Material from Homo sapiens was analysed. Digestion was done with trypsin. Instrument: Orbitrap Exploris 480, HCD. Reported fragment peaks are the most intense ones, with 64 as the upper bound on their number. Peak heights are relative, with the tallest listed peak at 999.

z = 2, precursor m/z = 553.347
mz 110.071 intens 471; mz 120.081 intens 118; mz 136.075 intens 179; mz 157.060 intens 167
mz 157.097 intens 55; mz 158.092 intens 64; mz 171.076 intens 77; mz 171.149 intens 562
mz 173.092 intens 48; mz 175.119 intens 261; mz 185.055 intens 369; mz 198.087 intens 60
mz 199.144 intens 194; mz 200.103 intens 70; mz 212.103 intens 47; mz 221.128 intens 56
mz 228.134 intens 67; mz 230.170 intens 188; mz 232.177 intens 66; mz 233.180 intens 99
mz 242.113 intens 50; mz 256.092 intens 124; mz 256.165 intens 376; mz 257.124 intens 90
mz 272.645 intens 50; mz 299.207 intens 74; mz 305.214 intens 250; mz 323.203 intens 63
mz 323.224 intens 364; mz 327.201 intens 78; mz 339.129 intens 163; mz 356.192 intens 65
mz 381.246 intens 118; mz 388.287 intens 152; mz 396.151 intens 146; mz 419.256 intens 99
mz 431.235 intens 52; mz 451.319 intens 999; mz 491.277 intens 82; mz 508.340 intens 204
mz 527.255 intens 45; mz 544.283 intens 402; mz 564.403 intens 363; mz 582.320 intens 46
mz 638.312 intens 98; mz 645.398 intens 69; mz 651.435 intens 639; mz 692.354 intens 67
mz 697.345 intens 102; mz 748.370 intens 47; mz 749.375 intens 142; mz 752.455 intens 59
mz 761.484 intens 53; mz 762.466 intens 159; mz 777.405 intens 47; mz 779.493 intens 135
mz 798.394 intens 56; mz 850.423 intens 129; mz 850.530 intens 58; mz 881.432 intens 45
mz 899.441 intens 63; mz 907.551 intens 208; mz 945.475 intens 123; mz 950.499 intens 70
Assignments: {"y1": 451.319, "y3": 651.435, "a2": 171.149, "b3": 256.165, "y2": 564.403, "tag ion": 305.214, "y6": 907.551, "b2": 199.144, "y4-17": 762.466, "y4": 779.493, "y4-18(2+)": 381.246, "GAQ internal": 257.124, "b4": 327.201, "a4": 299.207, "VGA internal": 228.134, "VGAQ internal": 356.192, "y5": 850.530, "y4-18": 761.484}
Sequences that fit:
1. VVGAQSLK(tmtpro) (confidence 99%)
Modified residues: a TMTpro tag on K8
Theoretical neutral mass: 1104.6827 Da
Share of listed intensity explained: 45%
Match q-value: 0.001
Protein: 6-phosphogluconate dehydrogenase, decarboxylating (PGD, P52209)
Location: 52-59
Protein's organism: Homo sapiens
Precursor neutral mass: 1104.679 Da